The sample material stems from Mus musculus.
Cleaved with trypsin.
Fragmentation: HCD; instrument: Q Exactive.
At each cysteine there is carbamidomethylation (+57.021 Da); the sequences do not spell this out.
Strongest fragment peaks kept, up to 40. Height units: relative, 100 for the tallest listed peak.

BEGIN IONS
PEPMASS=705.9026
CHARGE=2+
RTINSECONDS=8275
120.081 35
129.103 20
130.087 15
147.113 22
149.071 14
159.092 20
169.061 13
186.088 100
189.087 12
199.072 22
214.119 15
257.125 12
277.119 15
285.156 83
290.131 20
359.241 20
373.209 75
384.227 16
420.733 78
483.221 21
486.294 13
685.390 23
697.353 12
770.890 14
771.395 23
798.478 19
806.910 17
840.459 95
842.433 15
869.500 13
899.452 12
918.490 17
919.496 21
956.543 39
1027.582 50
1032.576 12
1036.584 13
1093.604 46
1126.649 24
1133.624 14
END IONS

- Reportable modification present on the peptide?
  The answer is yes: deamidation on Q13.

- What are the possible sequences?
  ANVVASALAQIPQ[Deamidated]K
ID confidence: almost certain

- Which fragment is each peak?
  y1-H2O at 129.103 | y1-NH3 at 130.087 | y1 at 147.113 | b2-NH3 at 169.061 | b2 at 186.088 | int NV at 214.119 | b3 at 285.156 | y3 at 373.209 | b4 at 384.227 | y4 at 486.294 | y6 at 685.390 | y7 at 798.478 | y9 at 956.543 | y10 at 1027.582 | y11 at 1126.649

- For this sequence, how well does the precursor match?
  m/z calculated: 705.9012. Resulting error: +2.0 ppm.